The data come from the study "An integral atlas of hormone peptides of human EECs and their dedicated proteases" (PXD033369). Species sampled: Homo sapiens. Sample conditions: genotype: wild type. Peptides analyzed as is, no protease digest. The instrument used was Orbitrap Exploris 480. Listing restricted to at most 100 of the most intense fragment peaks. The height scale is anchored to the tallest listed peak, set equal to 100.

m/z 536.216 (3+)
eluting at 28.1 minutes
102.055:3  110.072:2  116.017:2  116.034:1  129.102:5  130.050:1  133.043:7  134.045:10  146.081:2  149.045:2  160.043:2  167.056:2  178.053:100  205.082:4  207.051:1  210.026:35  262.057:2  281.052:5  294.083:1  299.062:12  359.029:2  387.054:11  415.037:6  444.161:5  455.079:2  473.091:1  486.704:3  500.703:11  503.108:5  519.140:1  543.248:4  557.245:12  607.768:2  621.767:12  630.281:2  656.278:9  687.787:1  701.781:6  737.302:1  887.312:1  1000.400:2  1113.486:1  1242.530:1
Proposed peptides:
1. KEC(cam)C(cam)HGDLLEC(cam)AD (near certain)
Modifications: carbamidomethylation on C3, carbamidomethylation on C4 and carbamidomethylation on C11
Molecular formula: C62H99N19O25S3
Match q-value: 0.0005
Taxon: Bos taurus
Assigned peaks:
| m/z | ion |
|---|---|
| 621.767 | b10^2 |
| 557.245 | b9^2 |
| 500.703 | b8^2 |
| 134.045 | y1 |
| 133.043 | imm. C(cam) |
| 701.781 | b11^2 |
| 444.161 | b7^2 |
| 205.082 | y2 |
| 102.055 | imm. E |
| 1000.400 | b8 |
| 110.072 | imm. H |
| 887.312 | b7 |
| 1242.530 | b10 |
| 1113.486 | b9 |
| 116.034 | y1-H2O |
| 737.302 | b12^2 |